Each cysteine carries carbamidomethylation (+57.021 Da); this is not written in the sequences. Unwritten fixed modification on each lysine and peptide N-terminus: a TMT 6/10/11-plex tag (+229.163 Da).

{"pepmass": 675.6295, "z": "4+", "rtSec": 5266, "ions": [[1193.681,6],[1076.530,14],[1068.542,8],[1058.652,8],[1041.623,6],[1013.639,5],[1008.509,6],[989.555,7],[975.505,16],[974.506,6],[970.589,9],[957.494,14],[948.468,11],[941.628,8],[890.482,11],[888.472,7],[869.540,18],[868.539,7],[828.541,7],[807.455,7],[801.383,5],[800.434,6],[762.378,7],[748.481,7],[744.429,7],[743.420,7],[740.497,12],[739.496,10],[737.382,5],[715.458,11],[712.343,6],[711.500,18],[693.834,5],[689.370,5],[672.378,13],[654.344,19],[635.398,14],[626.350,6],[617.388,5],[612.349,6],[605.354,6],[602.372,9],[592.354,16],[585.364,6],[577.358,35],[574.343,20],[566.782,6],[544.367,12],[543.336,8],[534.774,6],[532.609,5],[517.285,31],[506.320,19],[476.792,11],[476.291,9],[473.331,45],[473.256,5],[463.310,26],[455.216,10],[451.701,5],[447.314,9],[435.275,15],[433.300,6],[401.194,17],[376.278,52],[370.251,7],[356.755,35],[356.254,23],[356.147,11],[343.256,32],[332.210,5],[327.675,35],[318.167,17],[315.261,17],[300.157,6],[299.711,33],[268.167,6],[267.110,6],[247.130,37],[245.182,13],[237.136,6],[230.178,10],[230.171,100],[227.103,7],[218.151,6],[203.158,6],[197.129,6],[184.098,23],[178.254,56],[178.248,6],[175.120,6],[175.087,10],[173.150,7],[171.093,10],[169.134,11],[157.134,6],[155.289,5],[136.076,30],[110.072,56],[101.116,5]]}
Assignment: GTEHM[Oxidation]PVAPEEVHVLLIEPK (very high)
PTMs: oxidation on M5 | Share of listed intensity explained: 32% | Backbone bonds with an ion: 11 of 19 | Protein match: Cupin 2 conserved barrel domain protein (Dhaf_4683, B8FXS9) | Taxon: Desulfitobacterium hafniense | Order taken from the database: G1-E3, P6-A8, P9-E11, V12-V14
Annotated peaks: whole tag (230.171), Imm-H (110.072), y1 (376.278), y2 (473.331), b4++ (327.675), b3 (517.285), b4 (654.344), b5++ (401.194), int(PEE) (356.147), y4 (715.458), int(PEEV) (455.216), y3 (602.372), y6 (941.628), b8 (1068.542), y5 (828.541), b8++ (534.774), a4 (626.350), int(PVA) (268.167), b11++ (712.343), b5-CH4SO (737.382), b5 (801.383)

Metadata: The sample was prepared from Desulfitobacterium hafniense DCB-2. Conditions of this sample: strain: DCB-2; material: cells; extract: OFF-Gel peptide fraction; fraction: 02. For digestion, trypsin was used. The spectra come from Orbitrap Fusion Lumos, and fragmentation was by HCD.